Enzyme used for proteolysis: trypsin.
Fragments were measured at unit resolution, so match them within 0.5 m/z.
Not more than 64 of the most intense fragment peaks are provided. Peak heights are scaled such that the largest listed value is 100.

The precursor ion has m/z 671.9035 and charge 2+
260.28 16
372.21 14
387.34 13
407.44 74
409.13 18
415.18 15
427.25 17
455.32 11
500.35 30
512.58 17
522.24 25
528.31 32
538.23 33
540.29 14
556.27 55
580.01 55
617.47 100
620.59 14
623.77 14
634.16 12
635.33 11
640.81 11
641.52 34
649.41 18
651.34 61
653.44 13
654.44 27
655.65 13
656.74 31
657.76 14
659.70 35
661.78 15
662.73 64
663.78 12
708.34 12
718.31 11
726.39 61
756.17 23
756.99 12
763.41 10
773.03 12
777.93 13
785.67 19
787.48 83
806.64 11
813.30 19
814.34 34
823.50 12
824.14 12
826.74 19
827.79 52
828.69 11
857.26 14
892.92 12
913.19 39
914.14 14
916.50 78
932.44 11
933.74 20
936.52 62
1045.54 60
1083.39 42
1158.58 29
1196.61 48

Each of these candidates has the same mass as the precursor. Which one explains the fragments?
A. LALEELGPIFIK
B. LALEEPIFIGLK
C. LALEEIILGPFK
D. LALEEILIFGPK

A
Ion matches (b and y): 15 for A, 12 for B, 8 for C and 8 for D.

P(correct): 0.99
Identified fragments: y_2 +IK (260.28); y_3 +F (407.44); y_5 +PI (617.47); y_7 +LG (787.48); y_8 +E (916.50); y_9 +E (1045.54); y_10 +L (1158.58); y_10(2+) (580.01); b_4 (427.25); b_5 +E (556.27); b_7 +LG (726.39); b_8 +P (823.50); b_9 +I (936.52); b_11 +FI (1196.61); b_4-H2O (409.13); b_5-H2O (538.23); b_6-H2O (651.34); b_7-H2O (708.34); a_5 (528.31); prec-H2O(2+) (662.73)